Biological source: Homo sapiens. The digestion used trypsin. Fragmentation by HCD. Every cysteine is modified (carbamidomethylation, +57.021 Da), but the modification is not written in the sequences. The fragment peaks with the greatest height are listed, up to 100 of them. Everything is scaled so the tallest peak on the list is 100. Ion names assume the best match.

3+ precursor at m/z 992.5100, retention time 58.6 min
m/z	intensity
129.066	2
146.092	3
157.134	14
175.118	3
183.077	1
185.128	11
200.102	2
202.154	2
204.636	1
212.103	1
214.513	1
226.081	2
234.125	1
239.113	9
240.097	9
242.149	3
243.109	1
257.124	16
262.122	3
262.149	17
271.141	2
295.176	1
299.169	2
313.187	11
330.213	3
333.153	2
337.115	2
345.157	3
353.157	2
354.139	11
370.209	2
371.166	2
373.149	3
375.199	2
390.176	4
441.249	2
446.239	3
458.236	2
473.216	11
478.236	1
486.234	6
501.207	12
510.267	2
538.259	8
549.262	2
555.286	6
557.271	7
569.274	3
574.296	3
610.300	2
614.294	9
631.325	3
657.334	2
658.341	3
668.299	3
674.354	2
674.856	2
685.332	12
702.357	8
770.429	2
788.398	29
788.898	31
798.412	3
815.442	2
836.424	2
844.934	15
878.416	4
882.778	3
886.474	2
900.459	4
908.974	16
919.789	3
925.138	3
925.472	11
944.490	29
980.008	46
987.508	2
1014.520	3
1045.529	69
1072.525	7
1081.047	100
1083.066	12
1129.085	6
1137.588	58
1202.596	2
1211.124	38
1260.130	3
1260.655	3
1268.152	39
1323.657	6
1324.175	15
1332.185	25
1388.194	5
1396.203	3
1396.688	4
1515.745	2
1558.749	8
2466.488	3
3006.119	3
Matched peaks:
  175.118 y1 +R
  262.149 y2 +S
  549.262 y5 +ASE
  574.296 y10++
  1260.655 y11 +I
  674.354 y12++ +S
  788.398 y14++ +PM
  844.934 y15++ +L
  908.974 y16++ +Q
  944.490 y17++ +A
  980.008 y18++ +A
  1045.529 y19++ +M
  1081.047 y20++ +A
  1137.588 y21++ +L
  1211.124 y22++ +F
  1268.152 y23++ +N
  1332.185 y24++ +Q
  1396.203 y25++ +Q
  185.128 b2 +AL
  313.187 b3 +Q
  441.249 b4 +Q
  555.286 b5 +N
  702.357 b6 +F
  815.442 b7 +L
  886.474 b8 +A
  1558.749 y14-NH3
  836.424 y15-NH3++
  900.459 y16-NH3++
  1072.525 y20-NH3++
  1129.085 y21-NH3++
  1202.596 y22-NH3++
  1323.657 y24-NH3++
  295.176 b3-H2O
  538.259 b5-NH3
  685.332 b6-NH3
  798.412 b7-NH3
  157.134 a2
  200.102 internal AQ
  242.149 internal LQ
  243.109 internal QN
  257.124 internal QQ
  271.141 internal AAQ
  345.157 internal AMAA
  370.209 internal LQQ
  371.166 internal QQN
  375.199 internal NFL
  390.176 internal QNF
  446.239 internal NFLA
  674.856 y12++ iso1
  788.898 y14++ iso1
Potential peptides: {"ALQQNFLAMAAQLPMSIRINSQASESR": 0.99}
Modified residues: none | Theoretical neutral mass: 2974.5117 Da | From protein: AT-rich interactive domain-containing protein 3A (ARID3A, Q99856) | Species: Homo sapiens | Order not shown by the fragments: A1-L2, P14-M15, R18-Q22, A23-E25